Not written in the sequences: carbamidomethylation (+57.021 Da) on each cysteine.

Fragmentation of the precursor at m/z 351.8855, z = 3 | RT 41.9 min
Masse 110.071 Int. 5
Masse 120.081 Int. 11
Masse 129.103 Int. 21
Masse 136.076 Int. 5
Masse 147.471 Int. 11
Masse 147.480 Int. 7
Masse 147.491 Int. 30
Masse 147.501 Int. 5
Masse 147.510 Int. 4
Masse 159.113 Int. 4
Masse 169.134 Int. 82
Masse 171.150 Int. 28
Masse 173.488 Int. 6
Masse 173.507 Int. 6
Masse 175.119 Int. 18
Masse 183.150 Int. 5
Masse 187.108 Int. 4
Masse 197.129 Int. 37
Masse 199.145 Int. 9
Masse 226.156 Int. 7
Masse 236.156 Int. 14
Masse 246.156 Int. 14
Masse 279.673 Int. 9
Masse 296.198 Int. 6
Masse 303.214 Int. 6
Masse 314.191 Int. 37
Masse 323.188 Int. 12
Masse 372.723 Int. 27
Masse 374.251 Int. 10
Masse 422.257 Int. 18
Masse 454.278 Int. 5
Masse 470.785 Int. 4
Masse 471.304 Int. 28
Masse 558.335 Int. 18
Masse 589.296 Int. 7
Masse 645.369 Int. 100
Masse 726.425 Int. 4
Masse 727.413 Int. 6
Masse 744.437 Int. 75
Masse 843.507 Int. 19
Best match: IPVVSSPKAR (prob. 0.99)
Modified residues: none
Molecular formula: C47H84N14O13
Precursor error: +0.4 ppm
Neutral mass: 1052.635 Da
Residues the ladder does not order: none
Labelled peaks:
175.119: y1
246.156: y2
374.251: y3
471.304: y4
236.156: y4++
558.335: y5
279.673: y5++
645.369: y6
323.188: y6++
744.437: y7
372.723: y7++
843.507: y8
422.257: y8++
470.785: y9++
314.191: y9+++
454.278: y4-NH3
726.425: y7-H2O
727.413: y7-NH3
183.150: a2
159.113: int(VS-CO)
169.134: int(PV-CO)
171.150: int(VV-CO)
187.108: int(VS)
197.129: int(PV)
199.145: int(VV)
226.156: int(PK)
296.198: int(PVV)

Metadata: Digestion was done with trypsin. Fragmentation was carried out by HCD.